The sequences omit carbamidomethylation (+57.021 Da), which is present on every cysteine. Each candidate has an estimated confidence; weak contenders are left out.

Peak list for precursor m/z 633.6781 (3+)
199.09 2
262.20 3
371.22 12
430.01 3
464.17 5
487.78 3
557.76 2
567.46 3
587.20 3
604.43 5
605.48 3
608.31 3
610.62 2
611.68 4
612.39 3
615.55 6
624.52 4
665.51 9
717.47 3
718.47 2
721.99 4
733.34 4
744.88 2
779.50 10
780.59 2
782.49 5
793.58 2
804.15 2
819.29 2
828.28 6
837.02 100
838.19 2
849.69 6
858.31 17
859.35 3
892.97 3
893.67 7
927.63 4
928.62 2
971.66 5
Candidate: LIDDINLQKLENLDSR (confidence 0.99)
Modified residues: none
Bond coverage: 9 of 15
Source protein: Uncharacterized protein (NWMN_1374, A0A0H3KCT4)
Observed mass: 1898.012 Da
Assigned peaks:
262.20  y2
487.78  y8^2
604.43  y5
605.48  y5 13C
608.31  y10^2
665.51  y11^2
721.99  y12^2
733.34  y6
779.50  y13^2 or b7-H2O
837.02  y14^2
893.67  y15^2

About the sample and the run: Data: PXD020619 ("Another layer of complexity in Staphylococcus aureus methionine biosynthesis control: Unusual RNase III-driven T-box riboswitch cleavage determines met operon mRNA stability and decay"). Taxon: Staphylococcus aureus subsp. aureus str. Newman. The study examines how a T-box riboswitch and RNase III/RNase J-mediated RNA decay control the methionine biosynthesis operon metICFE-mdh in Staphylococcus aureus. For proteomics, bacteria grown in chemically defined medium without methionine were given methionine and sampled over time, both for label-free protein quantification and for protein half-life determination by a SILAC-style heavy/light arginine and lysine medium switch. For digestion, trypsin was used. The data were collected using CID fragmentation. Fragments were measured at unit resolution, so match them within 0.5 m/z.